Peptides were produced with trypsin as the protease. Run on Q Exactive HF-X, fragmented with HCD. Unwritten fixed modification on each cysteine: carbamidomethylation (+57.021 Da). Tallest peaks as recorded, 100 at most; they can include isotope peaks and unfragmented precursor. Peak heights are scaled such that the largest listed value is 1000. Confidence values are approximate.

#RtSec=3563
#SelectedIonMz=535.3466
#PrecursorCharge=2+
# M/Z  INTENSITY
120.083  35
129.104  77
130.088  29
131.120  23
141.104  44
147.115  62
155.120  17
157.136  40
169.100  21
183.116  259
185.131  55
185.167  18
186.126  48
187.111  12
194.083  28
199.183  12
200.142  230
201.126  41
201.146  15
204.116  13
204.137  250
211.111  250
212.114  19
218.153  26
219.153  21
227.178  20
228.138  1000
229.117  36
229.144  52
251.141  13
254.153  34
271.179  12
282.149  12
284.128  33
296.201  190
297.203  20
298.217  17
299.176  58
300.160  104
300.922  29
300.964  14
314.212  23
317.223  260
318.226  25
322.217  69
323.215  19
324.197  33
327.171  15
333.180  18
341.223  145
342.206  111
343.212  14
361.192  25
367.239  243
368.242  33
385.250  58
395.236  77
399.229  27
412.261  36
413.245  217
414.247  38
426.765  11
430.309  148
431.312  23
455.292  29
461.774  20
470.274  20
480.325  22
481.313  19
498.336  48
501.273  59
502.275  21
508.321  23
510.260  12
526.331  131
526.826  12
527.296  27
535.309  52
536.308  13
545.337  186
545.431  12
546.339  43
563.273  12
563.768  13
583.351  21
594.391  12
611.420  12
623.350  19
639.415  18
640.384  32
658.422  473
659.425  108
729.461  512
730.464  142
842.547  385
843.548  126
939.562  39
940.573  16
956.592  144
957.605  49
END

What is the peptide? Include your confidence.
LNLALDILGK - 90%

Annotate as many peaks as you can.
y1 147.115
y2 204.137
y3 317.223
y4 430.309
y5 545.337
y6 658.422
y7 729.461
y8 842.547
y9 956.592
b2 228.138
b3 341.223
b4 412.261
y1-H2O 129.104
y1-NH3 130.088
y2-H2O 186.126
y2-NH3 187.111
y9-NH3 939.562
b2-NH3 211.111
b3-H2O 323.215
b3-NH3 324.197
b4-NH3 395.236
b5-NH3 508.321
b6-NH3 623.350
a2 200.142
parent-H2O^2 526.331
parent-NH3^2 526.826
internal-LA-CO 157.136
internal-LA 185.131
internal-IL-CO 199.183
internal-IL 227.178
internal-LAL 298.217
internal-NLA 299.176
internal-ALD 300.160
internal-LDI 342.206
internal-DILG 399.229
internal-LALD 413.245
internal-LDIL 455.292
a2 M+1 201.146
b2-NH3 M+1 212.114
y3 M+1 318.226
internal-LDI M+1 343.212
internal-LALD M+1 414.247
y4 M+1 431.312
y5 M+1 546.339
y6 M+1 659.425
y7 M+1 730.464
y8 M+1 843.548
y9-NH3 M+1 940.573

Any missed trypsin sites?
The peptide contains none.

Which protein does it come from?
4-diphosphocytidyl-2-C-methyl-D-erythritol kinase (ispE, A0A1D2KTG8, Brochothrix thermosphacta), residues 11 to 20.

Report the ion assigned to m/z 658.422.
The peak at m/z 658.422 is assigned to y6, which represents the last 6 residues (LDILGK), charge 1+.